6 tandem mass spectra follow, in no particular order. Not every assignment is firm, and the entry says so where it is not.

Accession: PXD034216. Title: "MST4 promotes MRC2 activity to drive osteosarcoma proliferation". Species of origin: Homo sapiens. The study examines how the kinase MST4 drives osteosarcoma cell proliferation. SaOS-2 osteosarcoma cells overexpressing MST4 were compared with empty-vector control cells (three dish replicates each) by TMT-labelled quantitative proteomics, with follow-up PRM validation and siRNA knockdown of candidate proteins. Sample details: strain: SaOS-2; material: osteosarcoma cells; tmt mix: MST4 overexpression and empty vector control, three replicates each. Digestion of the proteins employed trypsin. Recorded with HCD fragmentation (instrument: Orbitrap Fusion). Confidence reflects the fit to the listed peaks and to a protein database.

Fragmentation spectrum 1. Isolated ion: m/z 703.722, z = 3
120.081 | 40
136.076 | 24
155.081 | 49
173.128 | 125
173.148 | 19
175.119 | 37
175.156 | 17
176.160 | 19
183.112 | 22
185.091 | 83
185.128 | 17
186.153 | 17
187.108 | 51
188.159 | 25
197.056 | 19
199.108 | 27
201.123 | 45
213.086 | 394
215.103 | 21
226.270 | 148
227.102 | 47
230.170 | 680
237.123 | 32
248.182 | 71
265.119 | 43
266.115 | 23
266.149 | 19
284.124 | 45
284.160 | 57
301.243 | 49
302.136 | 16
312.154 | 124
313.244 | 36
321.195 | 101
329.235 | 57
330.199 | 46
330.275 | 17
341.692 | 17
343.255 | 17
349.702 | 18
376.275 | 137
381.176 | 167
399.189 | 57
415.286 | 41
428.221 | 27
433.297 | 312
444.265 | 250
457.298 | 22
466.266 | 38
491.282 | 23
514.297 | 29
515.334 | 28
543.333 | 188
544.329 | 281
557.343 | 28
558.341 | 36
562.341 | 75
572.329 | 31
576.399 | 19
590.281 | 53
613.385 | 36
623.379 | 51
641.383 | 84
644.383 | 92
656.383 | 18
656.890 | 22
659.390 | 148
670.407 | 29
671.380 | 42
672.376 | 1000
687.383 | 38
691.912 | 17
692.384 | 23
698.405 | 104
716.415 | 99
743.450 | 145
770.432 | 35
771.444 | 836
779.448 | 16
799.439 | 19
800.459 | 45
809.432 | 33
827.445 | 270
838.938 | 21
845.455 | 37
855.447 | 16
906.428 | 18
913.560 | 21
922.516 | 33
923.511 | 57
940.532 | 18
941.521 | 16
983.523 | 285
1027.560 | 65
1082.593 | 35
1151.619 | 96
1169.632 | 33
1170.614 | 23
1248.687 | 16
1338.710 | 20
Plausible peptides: unidentified
Measured neutral mass: 2108.144 Da

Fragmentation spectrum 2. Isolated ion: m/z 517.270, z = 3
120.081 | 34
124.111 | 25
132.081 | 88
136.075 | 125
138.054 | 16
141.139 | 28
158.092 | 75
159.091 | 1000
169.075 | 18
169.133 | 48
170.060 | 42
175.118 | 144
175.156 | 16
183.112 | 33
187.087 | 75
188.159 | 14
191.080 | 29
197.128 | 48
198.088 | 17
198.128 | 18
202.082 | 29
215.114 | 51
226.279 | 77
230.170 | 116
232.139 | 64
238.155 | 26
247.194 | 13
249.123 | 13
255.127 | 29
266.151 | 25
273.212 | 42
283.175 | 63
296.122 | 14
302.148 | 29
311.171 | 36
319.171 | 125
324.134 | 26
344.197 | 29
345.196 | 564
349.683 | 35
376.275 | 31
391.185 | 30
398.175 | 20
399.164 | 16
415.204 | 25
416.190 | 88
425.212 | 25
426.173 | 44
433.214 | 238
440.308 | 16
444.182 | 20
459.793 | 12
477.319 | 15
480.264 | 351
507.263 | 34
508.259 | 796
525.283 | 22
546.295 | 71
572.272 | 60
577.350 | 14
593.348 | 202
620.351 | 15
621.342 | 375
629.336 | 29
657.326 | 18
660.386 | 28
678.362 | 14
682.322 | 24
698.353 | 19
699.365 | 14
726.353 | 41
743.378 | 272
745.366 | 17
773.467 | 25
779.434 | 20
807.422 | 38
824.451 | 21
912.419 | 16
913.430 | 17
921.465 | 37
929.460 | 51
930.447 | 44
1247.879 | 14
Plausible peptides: {"[+229.1629]-DYIWNT[-18.0106]LNSGR": "high"}
Molecular formula: C67[13C]4H105N18[15N]O20; Cleavages seen: 10 of 10; Measured neutral mass: 1548.788 Da
Fragment matches: 136.08 (imm. Y), 158.09 (y1-NH3), 159.09 (imm. W), 169.13 (internal-T[-18.0106]L-CO), 175.12 (y1), 197.13 (internal-T[-18.0106]L), 198.09 (internal-NT[-18.0106]), 202.08 (internal-NS), 215.11 (y2-NH3), 230.17 (cleaved tag), 232.14 (y2), 302.15 (y3-NH3), 311.17 (internal-NT[-18.0106]L), 319.17 (y3), 345.20 (b1), 415.20 (y4-H2O), 416.19 (y4-NH3), 425.21 (internal-NT[-18.0106]LN), 433.21 (y4), 480.26 (a2), 508.26 (b2), 546.30 (y5), 593.35 (a3), 621.34 (b3), 629.34 (y6), 726.35 (y7-NH3), 743.38 (y7), 807.42 (b4), 921.47 (b5), 929.46 (y8)

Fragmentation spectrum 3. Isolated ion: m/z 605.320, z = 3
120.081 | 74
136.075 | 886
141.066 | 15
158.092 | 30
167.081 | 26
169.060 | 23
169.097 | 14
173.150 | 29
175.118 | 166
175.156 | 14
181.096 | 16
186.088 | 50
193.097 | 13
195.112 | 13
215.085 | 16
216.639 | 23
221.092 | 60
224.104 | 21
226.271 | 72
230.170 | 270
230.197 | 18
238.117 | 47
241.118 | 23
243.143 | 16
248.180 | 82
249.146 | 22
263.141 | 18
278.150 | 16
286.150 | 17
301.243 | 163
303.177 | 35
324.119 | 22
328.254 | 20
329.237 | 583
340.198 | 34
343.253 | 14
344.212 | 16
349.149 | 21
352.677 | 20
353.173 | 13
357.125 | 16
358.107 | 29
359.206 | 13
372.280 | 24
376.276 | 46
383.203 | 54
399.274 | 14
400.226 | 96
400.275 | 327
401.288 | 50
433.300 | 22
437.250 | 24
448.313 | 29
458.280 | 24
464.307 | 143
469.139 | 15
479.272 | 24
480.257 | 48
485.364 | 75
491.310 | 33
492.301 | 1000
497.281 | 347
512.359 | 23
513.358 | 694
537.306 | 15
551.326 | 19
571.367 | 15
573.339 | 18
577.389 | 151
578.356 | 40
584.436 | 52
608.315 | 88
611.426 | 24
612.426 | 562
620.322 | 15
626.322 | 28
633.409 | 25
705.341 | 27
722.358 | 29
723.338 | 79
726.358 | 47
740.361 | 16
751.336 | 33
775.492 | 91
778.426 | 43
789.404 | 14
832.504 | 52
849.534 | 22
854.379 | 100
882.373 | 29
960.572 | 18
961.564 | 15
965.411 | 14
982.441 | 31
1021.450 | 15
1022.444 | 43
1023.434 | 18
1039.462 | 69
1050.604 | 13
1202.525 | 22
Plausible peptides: {"[+229.1629]-VALVYGQMN[-17.0265]EPPGAR": "low", "[+229.1629]-VALVYGQ[-17.0265]MNEPPGAR": "very low"}
Measured neutral mass: 1812.938 Da
Fragment matches (first sequence): 136.08 (imm. Y), 158.09 (y1-NH3), 175.12 (y1), 186.09 (internal-GQ), 193.10 (internal-YG-CO), 195.11 (internal-PP), 221.09 (internal-YG), 230.17 (cleaved tag), 249.15 (y5 2+), 263.14 (internal-VY), 286.15 (y3-NH3), 301.24 (a1), 303.18 (y3), 324.12 (internal-N[-17.0265]EP), 329.24 (b1), 349.15 (internal-YGQ), 353.17 (y7-H2O 2+), 358.11 (internal-MN[-17.0265]E), 372.28 (a2), 383.20 (y4-NH3), 400.23 (y4), 400.28 (b2), 480.26 (y5-NH3), 485.36 (a3), 497.28 (y5), 513.36 (b3), 584.44 (a4), 608.32 (y6-H2O), 612.43 (b4), 626.32 (y6), 723.34 (y7), 775.49 (b5), 832.50 (b6), 854.38 (y8), 960.57 (b7), 965.41 (y9-NH3), 982.44 (y9), 1021.45 (y10-H2O), 1022.44 (y10-NH3), 1039.46 (y10), 1202.53 (y11)

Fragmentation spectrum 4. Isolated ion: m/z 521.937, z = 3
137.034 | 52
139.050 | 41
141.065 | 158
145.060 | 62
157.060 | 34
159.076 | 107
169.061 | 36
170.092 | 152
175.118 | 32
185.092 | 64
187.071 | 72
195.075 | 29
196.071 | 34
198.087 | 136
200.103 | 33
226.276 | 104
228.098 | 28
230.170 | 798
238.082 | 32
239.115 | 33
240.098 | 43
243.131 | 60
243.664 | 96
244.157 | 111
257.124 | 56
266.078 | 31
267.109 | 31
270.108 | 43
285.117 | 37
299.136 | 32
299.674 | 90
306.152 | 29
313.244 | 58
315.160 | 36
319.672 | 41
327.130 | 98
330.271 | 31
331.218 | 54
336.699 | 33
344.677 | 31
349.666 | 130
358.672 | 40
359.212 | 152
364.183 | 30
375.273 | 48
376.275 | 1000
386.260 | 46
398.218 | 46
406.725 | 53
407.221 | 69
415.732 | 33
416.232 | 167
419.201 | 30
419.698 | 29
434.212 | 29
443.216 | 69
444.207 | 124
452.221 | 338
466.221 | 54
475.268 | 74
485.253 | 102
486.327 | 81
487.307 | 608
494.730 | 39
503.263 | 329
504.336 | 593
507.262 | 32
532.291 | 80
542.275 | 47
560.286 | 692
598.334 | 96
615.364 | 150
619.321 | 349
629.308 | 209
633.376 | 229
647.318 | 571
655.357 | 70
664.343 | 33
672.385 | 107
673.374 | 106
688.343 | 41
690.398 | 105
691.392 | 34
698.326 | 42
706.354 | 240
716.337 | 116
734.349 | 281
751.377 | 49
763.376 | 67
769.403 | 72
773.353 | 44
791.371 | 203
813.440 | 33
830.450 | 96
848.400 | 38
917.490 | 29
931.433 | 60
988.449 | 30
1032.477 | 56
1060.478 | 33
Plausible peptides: no confident match
Measured neutral mass: 1562.789 Da

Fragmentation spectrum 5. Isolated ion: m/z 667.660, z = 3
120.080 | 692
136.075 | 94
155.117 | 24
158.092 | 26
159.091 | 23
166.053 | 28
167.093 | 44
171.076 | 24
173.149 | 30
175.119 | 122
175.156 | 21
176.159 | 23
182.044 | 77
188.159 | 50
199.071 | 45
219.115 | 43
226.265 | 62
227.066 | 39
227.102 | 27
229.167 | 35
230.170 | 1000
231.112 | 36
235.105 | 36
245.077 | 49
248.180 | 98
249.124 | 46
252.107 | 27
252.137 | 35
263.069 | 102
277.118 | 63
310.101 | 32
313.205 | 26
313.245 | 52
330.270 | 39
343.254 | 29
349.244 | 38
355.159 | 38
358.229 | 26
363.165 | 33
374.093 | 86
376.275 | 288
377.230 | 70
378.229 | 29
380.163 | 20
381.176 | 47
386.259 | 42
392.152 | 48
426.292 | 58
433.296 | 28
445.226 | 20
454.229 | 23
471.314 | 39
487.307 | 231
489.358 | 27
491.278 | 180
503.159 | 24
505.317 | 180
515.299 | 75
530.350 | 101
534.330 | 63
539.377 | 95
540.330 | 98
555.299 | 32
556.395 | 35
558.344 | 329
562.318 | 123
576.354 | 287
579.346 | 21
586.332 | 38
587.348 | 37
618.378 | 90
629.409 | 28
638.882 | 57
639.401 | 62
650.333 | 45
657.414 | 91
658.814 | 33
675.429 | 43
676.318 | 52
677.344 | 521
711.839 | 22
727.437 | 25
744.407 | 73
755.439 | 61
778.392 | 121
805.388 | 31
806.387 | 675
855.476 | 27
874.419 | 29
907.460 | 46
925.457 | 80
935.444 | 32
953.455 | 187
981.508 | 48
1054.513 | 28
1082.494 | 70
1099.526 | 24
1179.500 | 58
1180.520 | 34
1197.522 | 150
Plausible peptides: no reliable match
Measured neutral mass: 1999.958 Da

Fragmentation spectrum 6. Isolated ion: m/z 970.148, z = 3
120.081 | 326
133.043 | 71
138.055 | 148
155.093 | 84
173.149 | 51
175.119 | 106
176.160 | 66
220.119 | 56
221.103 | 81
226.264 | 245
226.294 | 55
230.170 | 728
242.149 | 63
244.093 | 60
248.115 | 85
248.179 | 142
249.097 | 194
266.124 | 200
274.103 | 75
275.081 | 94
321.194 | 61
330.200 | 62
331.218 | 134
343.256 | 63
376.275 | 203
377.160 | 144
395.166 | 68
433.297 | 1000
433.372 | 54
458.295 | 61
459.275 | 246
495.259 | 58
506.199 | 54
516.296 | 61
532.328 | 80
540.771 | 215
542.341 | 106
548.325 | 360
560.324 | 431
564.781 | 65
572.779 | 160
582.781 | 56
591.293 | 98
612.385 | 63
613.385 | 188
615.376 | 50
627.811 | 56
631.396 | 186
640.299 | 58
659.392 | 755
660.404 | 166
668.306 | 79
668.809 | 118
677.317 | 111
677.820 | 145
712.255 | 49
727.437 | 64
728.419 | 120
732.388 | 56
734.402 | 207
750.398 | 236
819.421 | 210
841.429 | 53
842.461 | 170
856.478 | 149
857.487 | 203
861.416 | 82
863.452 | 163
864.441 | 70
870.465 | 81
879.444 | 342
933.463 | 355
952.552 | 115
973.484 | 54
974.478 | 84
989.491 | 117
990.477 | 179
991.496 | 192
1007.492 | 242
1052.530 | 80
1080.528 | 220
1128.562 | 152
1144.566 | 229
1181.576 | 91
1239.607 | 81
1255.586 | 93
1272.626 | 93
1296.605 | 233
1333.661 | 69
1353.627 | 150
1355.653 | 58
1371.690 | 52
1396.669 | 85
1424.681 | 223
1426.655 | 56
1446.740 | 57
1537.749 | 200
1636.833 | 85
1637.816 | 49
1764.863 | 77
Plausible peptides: {"[+229.1629]-TQTVC[+57.0215]NFTDGALVQHQEW[+15.9949]DGK[+229.1629]": "moderate"}
Measured neutral mass: 2907.422 Da
Fragment matches: 120.08 (imm. F), 133.04 (imm. C(cam)), 230.17 (cleaved tag), 242.15 (internal-GAL), 244.09 (internal-DGA), 266.12 (internal-QH), 274.10 (internal-TDG), 275.08 (internal-C[+57.0215]N), 331.22 (b1), 376.28 (y1), 395.17 (internal-HQE), 433.30 (y2), 459.28 (b2), 532.33 (a3), 548.33 (y3), 560.32 (b3), 572.78 (y7 2+), 627.81 (y8-H2O 2+), 631.40 (a4), 659.39 (b4), 677.82 (y9-NH3 2+), 732.39 (y4-H2O), 750.40 (y4), 819.42 (b5), 861.42 (y5-H2O), 864.44 (y13 2+), 879.44 (y5), 933.46 (b6), 989.49 (y6-H2O), 990.48 (y6-NH3), 1007.49 (y6), 1080.53 (b7), 1144.57 (y7), 1181.58 (b8), 1255.59 (y8-NH3), 1272.63 (y8), 1296.61 (b9), 1353.63 (b10), 1371.69 (y9), 1396.67 (a11), 1424.68 (b11), 1537.75 (b12), 1636.83 (b13), 1764.86 (b14)